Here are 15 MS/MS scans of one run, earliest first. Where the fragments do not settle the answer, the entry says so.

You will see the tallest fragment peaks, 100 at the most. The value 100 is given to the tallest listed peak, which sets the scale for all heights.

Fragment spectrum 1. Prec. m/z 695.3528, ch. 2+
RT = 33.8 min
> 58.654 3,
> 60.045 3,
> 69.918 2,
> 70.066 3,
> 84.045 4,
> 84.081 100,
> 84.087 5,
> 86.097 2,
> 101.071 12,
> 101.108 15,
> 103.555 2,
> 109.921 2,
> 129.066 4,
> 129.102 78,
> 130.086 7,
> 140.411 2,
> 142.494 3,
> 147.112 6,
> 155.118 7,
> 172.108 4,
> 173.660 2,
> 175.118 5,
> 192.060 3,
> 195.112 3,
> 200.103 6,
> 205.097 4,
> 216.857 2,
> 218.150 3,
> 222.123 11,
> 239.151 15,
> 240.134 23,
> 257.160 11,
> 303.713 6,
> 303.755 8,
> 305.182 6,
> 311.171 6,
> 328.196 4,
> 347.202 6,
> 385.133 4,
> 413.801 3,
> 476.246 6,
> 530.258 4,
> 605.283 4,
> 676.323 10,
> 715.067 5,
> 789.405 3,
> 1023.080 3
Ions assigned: 175.118: y1 | 347.202: y3 | 476.246: y4 | 605.283: y5 | 676.323: y6 | 789.405: y7 | 257.160: b2 | 328.196: b3 | 530.258: b5 | 239.151: b2-H2O | 240.134: b2-NH3 | 311.171: b3-NH3 | 101.108: a1 | 60.045: imm(S) | 84.045: imm(E-H2O) | 84.081: imm(K-NH3) | 86.097: imm(L/I) | 101.071: imm(Q)
Top hit: KQASDAIAEEATR (prob. 99%)
Mass error: +1.1 ppm
Explained intensity: 54%

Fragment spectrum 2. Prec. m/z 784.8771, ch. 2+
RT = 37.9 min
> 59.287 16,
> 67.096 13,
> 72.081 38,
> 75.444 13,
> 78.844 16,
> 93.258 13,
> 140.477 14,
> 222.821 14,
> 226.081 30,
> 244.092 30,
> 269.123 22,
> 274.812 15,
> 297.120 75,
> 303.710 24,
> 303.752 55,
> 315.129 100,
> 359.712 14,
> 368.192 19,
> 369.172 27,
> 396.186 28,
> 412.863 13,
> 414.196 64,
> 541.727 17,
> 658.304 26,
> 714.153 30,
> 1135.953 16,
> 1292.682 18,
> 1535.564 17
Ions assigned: 658.304: y6 | 244.092: b2 | 315.129: b3 | 414.196: b4 | 226.081: b2-H2O | 297.120: b3-H2O | 396.186: b4-H2O | 72.081: imm(V)
Top hit: ENAVVVSPDHGGMTR (prob. 90%)
Mass error: -1.0 ppm
Explained intensity: 50%

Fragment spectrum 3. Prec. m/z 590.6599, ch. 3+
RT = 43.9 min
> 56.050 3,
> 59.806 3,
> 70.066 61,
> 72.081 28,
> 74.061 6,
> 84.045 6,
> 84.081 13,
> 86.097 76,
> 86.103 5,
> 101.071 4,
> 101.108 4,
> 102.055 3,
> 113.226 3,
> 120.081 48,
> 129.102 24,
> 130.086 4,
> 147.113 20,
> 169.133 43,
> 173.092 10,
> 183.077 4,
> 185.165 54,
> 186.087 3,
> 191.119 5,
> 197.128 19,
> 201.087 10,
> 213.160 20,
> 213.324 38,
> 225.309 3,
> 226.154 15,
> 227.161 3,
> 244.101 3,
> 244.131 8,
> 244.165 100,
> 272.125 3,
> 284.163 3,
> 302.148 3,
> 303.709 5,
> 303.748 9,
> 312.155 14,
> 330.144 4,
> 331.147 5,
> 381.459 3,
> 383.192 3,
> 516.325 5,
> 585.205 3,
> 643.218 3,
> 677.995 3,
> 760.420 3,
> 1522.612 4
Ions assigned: 147.113: y1 | 74.061: y1++ | 244.165: y2 | 213.160: b2 | 129.102: y1-H2O | 130.086: y1-NH3 | 226.154: y2-H2O | 185.165: a2 | 169.133: int VP-CO | 173.092: int TA | 197.128: int VP | 244.131: int KD | 312.155: int PVD | 383.192: int PVDA | 70.066: imm(P) | 72.081: imm(V) | 84.045: imm(Q-NH3) | 84.081: imm(K-NH3) | 86.097: imm(L/I) | 101.071: imm(Q) | 101.108: imm(K)
Top hit: IVPVDASQTATSLKDPK (prob. 60%)

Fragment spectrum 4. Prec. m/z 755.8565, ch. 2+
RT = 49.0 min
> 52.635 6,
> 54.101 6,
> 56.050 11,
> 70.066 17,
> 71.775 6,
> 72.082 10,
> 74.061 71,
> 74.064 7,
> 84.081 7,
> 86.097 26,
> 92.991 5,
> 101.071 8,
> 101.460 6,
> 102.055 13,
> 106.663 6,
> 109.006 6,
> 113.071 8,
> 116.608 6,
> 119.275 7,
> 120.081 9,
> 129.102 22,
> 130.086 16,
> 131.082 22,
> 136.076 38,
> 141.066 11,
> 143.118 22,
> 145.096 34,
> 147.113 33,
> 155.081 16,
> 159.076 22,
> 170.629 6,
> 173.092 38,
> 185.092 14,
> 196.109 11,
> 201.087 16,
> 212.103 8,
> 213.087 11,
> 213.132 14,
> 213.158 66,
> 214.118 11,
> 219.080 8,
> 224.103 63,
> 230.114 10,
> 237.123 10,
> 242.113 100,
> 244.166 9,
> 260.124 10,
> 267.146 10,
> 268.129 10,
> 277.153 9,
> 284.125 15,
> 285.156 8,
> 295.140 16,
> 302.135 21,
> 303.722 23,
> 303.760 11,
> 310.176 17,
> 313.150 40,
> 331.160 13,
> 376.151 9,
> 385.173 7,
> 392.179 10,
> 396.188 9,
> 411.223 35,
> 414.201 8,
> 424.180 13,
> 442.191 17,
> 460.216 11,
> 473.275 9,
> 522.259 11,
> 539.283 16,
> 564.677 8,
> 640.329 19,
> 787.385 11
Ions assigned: 147.113: y1 | 310.176: y2 | 411.223: y3 | 539.283: y4 | 640.329: y5 | 159.076: b2 | 260.124: b3 | 331.160: b4 | 129.102: y1-H2O | 130.086: y1-NH3 | 522.259: y4-NH3 | 141.066: b2-H2O | 242.113: b3-H2O | 313.150: b4-H2O | 442.191: b5-H2O | 131.082: a2 | 284.125: int TAE-H2O | 302.135: int TAE | 74.061: imm(T) | 84.081: imm(K-NH3) | 101.071: imm(Q) | 102.055: imm(E) | 120.081: imm(F) | 136.076: imm(Y)
Top hit: GTTAETYFTQTYK (prob. 99%)
Mass error: -0.2 ppm
Explained intensity: 46%

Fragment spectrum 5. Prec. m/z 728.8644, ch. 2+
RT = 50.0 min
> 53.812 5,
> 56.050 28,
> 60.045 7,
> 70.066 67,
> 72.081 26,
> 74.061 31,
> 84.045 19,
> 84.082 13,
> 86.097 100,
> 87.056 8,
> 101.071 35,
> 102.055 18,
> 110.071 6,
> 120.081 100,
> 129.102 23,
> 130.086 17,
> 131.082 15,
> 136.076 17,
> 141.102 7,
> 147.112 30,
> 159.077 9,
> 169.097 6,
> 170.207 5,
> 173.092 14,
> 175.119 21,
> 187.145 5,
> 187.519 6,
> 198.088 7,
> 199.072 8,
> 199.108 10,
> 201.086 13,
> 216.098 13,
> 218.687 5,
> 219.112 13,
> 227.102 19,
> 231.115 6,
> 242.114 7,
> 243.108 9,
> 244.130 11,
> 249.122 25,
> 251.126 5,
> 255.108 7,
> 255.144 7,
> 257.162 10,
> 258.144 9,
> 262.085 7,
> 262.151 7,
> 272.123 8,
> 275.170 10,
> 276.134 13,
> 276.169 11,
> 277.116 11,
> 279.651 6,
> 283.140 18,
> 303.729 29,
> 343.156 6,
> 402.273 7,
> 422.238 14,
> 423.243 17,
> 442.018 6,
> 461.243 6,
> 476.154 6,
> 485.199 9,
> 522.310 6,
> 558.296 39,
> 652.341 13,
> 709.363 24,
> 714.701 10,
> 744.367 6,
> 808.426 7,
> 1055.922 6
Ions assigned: 175.119: y1 | 262.151: y2 | 652.341: y6 | 709.363: y7 | 808.426: y8 | 159.077: b2 | 242.114: b3-H2O | 485.199: b5-NH3 | 131.082: a2 | 244.130: int VGS | 60.045: imm(S) | 72.081: imm(V) | 74.061: imm(T) | 84.045: imm(Q-NH3) | 87.056: imm(N) | 101.071: imm(Q) | 120.081: imm(F)
Top hit: GTTNQFVGSGFVSR (prob. 90%)
Mass error: +2.5 ppm
Explained intensity: 31%

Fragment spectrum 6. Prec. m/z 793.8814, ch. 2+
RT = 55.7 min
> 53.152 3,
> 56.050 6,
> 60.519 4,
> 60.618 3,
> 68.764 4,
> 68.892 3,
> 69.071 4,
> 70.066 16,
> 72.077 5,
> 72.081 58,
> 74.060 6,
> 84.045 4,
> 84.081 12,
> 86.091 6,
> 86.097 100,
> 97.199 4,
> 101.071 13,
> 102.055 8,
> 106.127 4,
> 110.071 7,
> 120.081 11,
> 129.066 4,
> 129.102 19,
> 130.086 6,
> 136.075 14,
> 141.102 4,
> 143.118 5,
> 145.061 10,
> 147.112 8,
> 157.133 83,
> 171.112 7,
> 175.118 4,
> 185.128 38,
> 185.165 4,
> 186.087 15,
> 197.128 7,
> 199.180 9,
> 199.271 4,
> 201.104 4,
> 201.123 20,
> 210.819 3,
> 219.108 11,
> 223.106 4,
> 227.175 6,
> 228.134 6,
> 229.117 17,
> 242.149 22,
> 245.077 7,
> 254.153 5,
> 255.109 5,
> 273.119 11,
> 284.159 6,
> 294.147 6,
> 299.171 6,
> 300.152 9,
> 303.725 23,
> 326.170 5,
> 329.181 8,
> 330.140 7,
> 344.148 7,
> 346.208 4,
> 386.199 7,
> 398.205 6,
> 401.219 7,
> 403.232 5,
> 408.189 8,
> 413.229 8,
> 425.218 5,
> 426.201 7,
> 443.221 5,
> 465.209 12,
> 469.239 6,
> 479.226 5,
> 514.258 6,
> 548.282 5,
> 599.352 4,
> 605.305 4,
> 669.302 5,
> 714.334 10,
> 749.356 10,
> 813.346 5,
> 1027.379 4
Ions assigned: 147.112: y1 | 294.147: y2 | 408.189: y3 | 465.209: y4 | 669.302: y6 | 813.346: y8 | 185.128: b2 | 242.149: b3 | 329.181: b4 | 386.199: b5 | 514.258: b6 | 129.102: y1-H2O | 130.086: y1-NH3 | 548.282: y5-CH4SO | 605.305: y6-CH4SO | 749.356: y15-H2O++ | 157.133: a2 | 255.109: int SGQ-H2O | 273.119: int SGQ | 299.171: int GQL | 330.140: int GSGQ | 84.045: imm(Q-NH3) | 84.081: imm(K-NH3) | 86.097: imm(L/I) | 101.071: imm(Q) | 120.081: imm(F)
Top hit: AIGSGQLFGSGFGNM(+15.99)K (prob. 90%)
Mass error: -4.8 ppm
Explained intensity: 49%

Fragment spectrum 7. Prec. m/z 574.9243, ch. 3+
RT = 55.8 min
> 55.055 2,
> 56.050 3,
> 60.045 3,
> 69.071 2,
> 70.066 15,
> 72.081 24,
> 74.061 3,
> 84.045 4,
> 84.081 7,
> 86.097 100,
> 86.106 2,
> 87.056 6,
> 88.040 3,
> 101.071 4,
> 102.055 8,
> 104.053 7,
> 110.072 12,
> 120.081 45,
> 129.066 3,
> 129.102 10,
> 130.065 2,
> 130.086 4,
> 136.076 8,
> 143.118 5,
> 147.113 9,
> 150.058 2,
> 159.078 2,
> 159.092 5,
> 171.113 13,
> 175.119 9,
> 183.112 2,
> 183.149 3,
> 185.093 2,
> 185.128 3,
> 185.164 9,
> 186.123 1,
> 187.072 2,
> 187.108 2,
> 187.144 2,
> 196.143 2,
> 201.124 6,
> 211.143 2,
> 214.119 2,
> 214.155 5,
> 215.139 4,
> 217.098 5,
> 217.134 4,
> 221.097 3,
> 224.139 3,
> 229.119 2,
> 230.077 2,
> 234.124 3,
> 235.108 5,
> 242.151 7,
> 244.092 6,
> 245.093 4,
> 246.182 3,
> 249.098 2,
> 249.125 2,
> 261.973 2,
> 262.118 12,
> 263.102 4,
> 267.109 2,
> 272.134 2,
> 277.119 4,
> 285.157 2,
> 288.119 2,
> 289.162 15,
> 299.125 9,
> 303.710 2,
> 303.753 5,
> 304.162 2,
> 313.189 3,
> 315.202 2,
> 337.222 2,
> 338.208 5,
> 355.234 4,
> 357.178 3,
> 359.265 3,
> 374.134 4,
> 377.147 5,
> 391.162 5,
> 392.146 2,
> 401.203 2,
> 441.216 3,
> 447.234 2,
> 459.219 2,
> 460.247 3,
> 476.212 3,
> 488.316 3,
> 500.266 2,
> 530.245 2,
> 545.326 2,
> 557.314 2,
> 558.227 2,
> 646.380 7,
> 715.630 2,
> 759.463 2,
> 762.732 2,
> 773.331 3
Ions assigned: 175.119: y1 | 304.162: y2 | 441.216: y3 | 773.331: y6 | 171.113: b2 | 242.151: b3 | 357.178: b4 | 224.139: b3-H2O | 143.118: a2 | 214.155: a3 | 101.071: int GA-CO | 129.066: int GA | 159.078: int AD-CO | 186.123: int VN-CO | 187.072: int AD | 187.108: int SV | 214.119: int VN | 235.108: int DF-CO | 244.092: int GAD | 249.098: int HE-H2O | 249.125: int FE-CO | 263.102: int DF | 267.109: int HE | 277.119: int FE | 374.134: int DFE-H2O | 391.162: int GADF | 392.146: int DFE | 60.045: imm(S) | 72.081: imm(V) | 84.045: imm(E-H2O) | 86.097: imm(L/I) | 87.056: imm(N) | 88.040: imm(D) | 102.055: imm(E) | 104.053: imm(M) | 110.072: imm(H) | 120.081: imm(F)
Top hit: LGADFEMSVNSMHER (prob. 99%)
Mass error: +0.5 ppm
Explained intensity: 56%

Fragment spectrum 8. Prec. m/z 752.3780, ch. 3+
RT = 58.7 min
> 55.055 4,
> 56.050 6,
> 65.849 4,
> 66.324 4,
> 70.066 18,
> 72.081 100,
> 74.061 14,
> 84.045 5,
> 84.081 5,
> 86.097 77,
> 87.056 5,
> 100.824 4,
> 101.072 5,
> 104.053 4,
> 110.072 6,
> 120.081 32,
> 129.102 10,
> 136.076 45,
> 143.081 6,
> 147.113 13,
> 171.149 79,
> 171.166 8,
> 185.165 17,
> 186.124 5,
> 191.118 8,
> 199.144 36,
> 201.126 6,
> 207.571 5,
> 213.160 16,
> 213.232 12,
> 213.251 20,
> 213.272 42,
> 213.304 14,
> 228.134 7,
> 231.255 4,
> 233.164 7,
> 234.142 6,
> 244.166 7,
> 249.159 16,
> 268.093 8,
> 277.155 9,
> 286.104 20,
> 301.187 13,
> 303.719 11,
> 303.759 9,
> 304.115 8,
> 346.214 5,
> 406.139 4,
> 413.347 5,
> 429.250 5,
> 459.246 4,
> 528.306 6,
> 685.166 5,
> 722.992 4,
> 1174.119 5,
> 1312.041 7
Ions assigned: 147.113: y1 | 74.061: y1++ | 244.166: y2 | 301.187: y3 | 429.250: y4 | 528.306: y5 | 199.144: b2 | 346.214: b3 | 129.102: y1-H2O | 171.149: a2 | 228.134: int VQ | 286.104: int TDS-H2O | 304.115: int TDS | 70.066: imm(P) | 72.081: imm(V) | 84.045: imm(E-H2O) | 84.081: imm(K-NH3) | 86.097: imm(L/I) | 101.072: imm(Q) | 110.072: imm(H) | 120.081: imm(F)
Top hit: VVFATDSAEEHALEIDVQGPK (prob. 90%)
Mass error: +0.2 ppm
Explained intensity: 58%

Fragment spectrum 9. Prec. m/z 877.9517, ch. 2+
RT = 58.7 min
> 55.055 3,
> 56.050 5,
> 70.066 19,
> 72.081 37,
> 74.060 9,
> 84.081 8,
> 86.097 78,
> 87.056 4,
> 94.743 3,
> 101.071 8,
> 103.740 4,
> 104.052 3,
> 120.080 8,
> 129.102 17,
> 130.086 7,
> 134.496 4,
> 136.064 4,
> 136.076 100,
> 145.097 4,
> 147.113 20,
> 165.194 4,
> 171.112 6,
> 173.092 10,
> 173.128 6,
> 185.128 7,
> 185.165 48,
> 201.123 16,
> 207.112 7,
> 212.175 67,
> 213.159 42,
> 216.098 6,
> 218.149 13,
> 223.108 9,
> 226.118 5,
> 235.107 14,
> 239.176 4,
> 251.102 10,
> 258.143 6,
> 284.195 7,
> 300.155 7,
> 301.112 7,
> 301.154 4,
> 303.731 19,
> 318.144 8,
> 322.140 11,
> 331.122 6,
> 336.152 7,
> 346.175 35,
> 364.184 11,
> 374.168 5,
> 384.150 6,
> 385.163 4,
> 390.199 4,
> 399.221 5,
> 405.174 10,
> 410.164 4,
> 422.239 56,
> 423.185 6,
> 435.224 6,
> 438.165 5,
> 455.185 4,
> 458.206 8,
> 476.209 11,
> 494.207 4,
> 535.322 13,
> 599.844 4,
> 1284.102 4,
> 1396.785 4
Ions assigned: 147.113: y1 | 218.149: y2 | 422.239: y4 | 535.322: y5 | 201.123: b2 | 364.184: b3 | 435.224: b4 | 129.102: y1-H2O | 130.086: y1-NH3 | 346.175: b3-H2O | 173.128: a2 | 145.097: int AT-CO | 171.112: int IG | 173.092: int AT | 207.112: int YA-CO | 223.108: int SY-CO | 235.107: int YA | 251.102: int SY | 300.155: int EIG | 318.144: int YAT-H2O | 322.140: int SYA | 336.152: int YAT | 423.185: int SYAT | 74.060: imm(T) | 84.081: imm(K-NH3) | 86.097: imm(L/I) | 101.071: imm(Q) | 120.080: imm(F) | 136.076: imm(Y)
Top hit: ISYATAQDQLEIGFAK (prob. 90%)
Mass error: +0.1 ppm
Explained intensity: 56%

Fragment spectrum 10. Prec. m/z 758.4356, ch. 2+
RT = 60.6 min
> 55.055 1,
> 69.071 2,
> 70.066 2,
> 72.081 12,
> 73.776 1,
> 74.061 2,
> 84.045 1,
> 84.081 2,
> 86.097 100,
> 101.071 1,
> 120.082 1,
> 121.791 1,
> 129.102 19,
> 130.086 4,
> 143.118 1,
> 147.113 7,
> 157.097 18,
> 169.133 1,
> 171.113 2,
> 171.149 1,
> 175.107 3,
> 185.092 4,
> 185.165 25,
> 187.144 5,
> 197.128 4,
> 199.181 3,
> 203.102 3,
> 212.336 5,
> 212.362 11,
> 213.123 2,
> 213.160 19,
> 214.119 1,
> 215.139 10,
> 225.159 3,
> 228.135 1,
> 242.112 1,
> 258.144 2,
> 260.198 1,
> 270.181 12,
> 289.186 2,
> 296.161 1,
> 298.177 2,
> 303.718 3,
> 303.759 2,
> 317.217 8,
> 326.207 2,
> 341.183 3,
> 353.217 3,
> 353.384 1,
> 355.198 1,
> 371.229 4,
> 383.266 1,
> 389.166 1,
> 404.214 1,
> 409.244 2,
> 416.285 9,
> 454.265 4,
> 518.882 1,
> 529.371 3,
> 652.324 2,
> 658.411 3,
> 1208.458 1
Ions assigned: 147.113: y1 | 260.198: y2 | 317.217: y3 | 416.285: y4 | 529.371: y5 | 658.411: y6 | 157.097: b2 | 270.181: b3 | 371.229: b4 | 130.086: y1-NH3 | 353.217: b4-H2O | 454.265: b5-H2O | 129.102: a2 | 143.118: int GL-CO | 171.113: int GL | 175.107: int TT-CO | 185.092: int TT-H2O | 185.165: int VL-CO | 187.144: int LT-CO | 197.128: int LT-H2O | 203.102: int TT | 213.160: int VL | 215.139: int LT | 383.266: int IVGL | 389.166: int TGTE | 72.081: imm(V) | 74.061: imm(T) | 84.045: imm(E-H2O) | 84.081: imm(K-NH3) | 86.097: imm(L/I)
Top hit: GVLTTGTEVEIVGLK (prob. 99%)
Mass error: +0.7 ppm
Explained intensity: 82%

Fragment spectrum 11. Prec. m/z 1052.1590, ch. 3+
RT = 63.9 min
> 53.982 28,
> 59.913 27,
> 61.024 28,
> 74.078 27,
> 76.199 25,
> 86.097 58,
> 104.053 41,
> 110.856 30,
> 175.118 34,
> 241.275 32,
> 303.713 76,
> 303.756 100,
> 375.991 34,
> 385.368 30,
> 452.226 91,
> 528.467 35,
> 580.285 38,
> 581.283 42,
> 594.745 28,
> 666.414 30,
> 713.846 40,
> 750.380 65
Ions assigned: 175.118: y1 | 452.226: y3 | 580.285: y4 | 750.380: y6 | 86.097: imm(L/I) | 104.053: imm(M)
Top hit: TAEHAASSTAMSSATDSADDLIGTLGLQYNR (prob. 60%)

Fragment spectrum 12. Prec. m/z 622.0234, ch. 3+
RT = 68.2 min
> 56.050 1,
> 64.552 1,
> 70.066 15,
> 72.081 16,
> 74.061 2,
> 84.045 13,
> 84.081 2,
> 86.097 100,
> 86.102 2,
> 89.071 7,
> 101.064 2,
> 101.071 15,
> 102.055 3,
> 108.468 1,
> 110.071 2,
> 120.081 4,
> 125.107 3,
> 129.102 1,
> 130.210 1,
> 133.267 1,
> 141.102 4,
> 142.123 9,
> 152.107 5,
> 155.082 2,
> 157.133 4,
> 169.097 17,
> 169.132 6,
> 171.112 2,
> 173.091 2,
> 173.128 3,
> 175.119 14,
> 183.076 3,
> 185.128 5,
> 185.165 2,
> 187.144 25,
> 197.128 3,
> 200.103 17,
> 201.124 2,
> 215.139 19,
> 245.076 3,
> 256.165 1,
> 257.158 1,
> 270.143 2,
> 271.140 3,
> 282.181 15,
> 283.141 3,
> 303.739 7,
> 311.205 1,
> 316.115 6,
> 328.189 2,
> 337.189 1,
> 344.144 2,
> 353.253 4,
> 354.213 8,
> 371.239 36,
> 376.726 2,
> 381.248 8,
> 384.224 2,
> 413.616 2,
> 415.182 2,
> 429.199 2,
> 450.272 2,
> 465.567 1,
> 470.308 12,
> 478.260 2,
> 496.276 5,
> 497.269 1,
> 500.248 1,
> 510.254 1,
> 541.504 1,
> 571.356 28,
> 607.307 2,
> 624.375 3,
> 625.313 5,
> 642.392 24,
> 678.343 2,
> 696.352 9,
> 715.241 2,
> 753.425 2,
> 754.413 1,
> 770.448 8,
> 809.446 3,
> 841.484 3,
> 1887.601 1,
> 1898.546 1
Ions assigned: 175.119: y1 | 371.239: y3 | 470.308: y4 | 571.356: y5 | 642.392: y6 | 770.448: y7 | 841.484: y8 | 215.139: b2 | 257.158: y2-NH3 | 354.213: y3-NH3 | 753.425: y7-NH3 | 376.726: y7-H2O++ | 197.128: b2-H2O | 187.144: a2 | 141.102: int PA-CO | 155.082: int AT-H2O | 157.133: int AL-CO | 169.097: int PA | 173.091: int AT | 173.128: int TV-CO | 185.128: int AL | 200.103: int AQ | 201.124: int TV | 245.076: int DE | 256.165: int ALA | 270.143: int TPA | 271.140: int AQA | 282.181: int PAL | 316.115: int DEA | 328.189: int LVD | 344.144: int VDE | 381.248: int PALV | 384.224: int ALAQ | 415.182: int VDEA | 429.199: int DEAL | 496.276: int PALVD | 70.066: imm(P) | 72.081: imm(V) | 74.061: imm(T) | 84.045: imm(E-H2O) | 86.097: imm(L/I) | 101.071: imm(Q) | 102.055: imm(E)
Top hit: LTPALVDEALAQATVPVR (prob. 90%)
Mass error: +1.0 ppm
Explained intensity: 80%

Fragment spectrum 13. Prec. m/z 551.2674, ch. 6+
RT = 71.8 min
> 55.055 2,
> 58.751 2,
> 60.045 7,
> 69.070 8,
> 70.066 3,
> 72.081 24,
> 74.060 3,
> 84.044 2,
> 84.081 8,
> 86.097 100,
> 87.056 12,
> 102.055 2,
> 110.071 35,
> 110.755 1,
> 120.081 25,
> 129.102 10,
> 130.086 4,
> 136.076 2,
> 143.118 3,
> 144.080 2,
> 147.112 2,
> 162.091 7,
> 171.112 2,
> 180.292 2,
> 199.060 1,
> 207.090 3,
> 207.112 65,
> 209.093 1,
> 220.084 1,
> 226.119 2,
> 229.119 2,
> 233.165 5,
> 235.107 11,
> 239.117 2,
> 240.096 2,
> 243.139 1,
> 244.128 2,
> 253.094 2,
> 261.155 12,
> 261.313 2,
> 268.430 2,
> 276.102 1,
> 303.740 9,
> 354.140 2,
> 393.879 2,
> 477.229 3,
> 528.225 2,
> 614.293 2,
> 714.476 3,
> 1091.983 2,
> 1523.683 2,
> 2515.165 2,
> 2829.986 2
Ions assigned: 147.112: y1 | 74.060: y1++ | 261.155: y2 | 477.229: y4 | 239.117: y4++ | 614.293: y5 | 235.107: b2 | 129.102: y1-H2O | 130.086: y1-NH3 | 244.128: y2-NH3 | 60.045: a1 | 207.112: a2 | 143.118: int IG-CO | 171.112: int IG | 229.119: int VE | 253.094: int HD | 354.140: int HTD | 72.081: imm(V) | 84.044: imm(E-H2O) | 84.081: imm(K-NH3) | 86.097: imm(L/I) | 87.056: imm(N) | 102.055: imm(E) | 110.071: imm(H) | 120.081: imm(F)
Top hit: SFIGGNTHTHVENGITVHDFGAHIFHTDNK (prob. 60%)

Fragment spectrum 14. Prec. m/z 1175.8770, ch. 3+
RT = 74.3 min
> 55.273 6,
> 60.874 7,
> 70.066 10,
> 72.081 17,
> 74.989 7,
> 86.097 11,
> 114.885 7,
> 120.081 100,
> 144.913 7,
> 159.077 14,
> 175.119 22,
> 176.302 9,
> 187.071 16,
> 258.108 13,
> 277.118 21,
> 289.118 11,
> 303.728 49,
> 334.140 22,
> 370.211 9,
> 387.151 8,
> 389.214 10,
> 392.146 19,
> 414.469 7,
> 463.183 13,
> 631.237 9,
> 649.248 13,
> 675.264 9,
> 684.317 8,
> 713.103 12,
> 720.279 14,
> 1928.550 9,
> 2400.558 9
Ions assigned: 175.119: y1 | 389.214: y3 | 187.071: b2 | 334.140: b3 | 463.183: b4 | 649.248: b6 | 720.279: b7 | 631.237: b6-H2O | 159.077: a2 | 258.108: int DAA | 277.118: int FE | 370.211: int AAVQ | 387.151: int EDAA | 392.146: int FED | 70.066: imm(P) | 72.081: imm(V) | 86.097: imm(L/I) | 120.081: imm(F)
Top hit: DAFEDAAVQAAVDNAEVVGGNLPEEMIHEDVDR (prob. 60%)

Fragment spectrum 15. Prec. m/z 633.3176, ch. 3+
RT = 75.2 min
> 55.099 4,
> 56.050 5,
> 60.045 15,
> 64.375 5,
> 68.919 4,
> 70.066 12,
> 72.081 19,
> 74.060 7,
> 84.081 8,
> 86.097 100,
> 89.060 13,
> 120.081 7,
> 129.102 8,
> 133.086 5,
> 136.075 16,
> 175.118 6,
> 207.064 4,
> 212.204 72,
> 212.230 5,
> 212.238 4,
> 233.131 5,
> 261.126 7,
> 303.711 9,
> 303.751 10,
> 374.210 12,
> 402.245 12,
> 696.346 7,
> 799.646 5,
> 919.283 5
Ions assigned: 175.118: y1 | 402.245: y3 | 696.346: y5 | 261.126: b2 | 374.210: b3 | 233.131: a2 | 60.045: imm(S) | 70.066: imm(P) | 74.060: imm(T) | 86.097: imm(L/I) | 136.075: imm(Y)
Top hit: M(+15.99)ILPDSTSLLDYMLNR (prob. 90%)
Mass error: -0.8 ppm
Explained intensity: 50%

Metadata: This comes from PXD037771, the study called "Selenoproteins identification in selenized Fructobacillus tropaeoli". Biological source: Fructobacillus tropaeoli. Sample details: strain: CRL 2034; material: cell-free extract; medium: MRSf; time: 24 h growth; extract: size-exclusion chromatography selenium peak fraction, trypsin digest. Digestion of the proteins employed trypsin. These are HCD spectra acquired on Q Exactive HF.